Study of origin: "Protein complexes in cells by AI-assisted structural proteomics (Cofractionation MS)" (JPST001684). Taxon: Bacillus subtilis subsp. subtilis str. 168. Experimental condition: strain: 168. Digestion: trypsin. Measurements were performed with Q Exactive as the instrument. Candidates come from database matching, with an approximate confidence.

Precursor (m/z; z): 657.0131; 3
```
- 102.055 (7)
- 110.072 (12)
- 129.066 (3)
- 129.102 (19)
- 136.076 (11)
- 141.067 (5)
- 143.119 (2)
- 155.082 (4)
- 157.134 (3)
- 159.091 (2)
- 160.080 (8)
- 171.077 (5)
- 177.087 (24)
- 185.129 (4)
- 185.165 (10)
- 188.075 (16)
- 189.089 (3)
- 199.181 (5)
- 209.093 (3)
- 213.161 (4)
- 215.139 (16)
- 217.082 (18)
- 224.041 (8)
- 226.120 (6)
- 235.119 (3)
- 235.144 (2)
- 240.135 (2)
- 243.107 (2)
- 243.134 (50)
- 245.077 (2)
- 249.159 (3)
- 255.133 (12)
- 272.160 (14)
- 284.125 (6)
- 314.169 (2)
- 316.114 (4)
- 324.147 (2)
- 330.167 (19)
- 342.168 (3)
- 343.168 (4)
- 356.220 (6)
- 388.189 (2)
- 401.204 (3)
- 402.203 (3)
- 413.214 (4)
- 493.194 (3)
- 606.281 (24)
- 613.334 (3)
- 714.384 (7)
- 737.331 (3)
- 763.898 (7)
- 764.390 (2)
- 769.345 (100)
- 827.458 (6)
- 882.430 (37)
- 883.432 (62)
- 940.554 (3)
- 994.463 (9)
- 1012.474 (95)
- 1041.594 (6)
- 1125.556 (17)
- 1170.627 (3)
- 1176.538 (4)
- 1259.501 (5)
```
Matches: {"TDLIGGNQETLLTSIHEK": "secure"}
Modified residues: none
Precursor mass error: +0.6 ppm
Matched intensity: 31%
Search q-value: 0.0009
Measured neutral mass: 1968.017 Da
Explained peaks:
- imm. E, 102.055
- imm. H, 110.072
- y1-H2O, 129.102
- a2, 189.089
- b2, 217.082
- b3, 330.167
- y3, 413.214
- y5, 613.334
- y6, 714.384
- y14(2+), 763.898
- y7, 827.458
- y8, 940.554
- b10-NH3, 1012.474
- y9, 1041.594
- b11-NH3, 1125.556
- y10, 1170.627